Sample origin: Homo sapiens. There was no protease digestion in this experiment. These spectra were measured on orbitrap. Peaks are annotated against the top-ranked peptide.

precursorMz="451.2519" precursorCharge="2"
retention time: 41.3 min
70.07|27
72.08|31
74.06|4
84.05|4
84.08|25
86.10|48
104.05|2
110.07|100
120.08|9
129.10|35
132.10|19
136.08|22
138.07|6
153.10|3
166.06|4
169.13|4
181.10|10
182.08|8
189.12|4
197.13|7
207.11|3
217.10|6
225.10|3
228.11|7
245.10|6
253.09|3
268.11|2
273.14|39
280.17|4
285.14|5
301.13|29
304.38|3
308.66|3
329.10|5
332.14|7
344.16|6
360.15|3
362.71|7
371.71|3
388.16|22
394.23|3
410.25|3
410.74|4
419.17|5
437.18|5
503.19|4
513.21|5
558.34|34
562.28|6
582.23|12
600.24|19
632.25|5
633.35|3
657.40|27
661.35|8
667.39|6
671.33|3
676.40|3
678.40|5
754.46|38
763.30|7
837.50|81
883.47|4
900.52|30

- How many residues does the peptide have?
  Residues: 8.

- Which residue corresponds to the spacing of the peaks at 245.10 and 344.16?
  For a gap of 99.06, the match is valine (V), with residue mass 99.07.

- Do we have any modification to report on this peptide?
  Yes, the peptide is modified: oxidation on M1.

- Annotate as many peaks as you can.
  132.10 = y1 +L, 558.34 = y5, 657.40 = y6 +V, 754.46 = y7 +P, 245.10 = b2 +M(+15.99)P, 344.16 = b3 +V, 671.33 = b6 +GRN, 181.10 = b2-CH4SO, 280.17 = b3-CH4SO, 217.10 = a2, 70.07 = imm(P), 72.08 = imm(V), 86.10 = imm(L/I), 104.05 = imm(M)

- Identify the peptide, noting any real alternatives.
  M(+15.99)PVGRNVL (confidence 0.99)

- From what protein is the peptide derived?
  Receptor-type tyrosine-protein phosphatase S (PTPRS, Q13332), residues 291 to 298; it is shared, with other genes numbering 1.

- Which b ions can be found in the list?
  b2, b3 and b6.

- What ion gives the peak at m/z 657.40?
  m/z 657.40 represents y6, namely the last 6 residues (VGRNVL), charge 1+.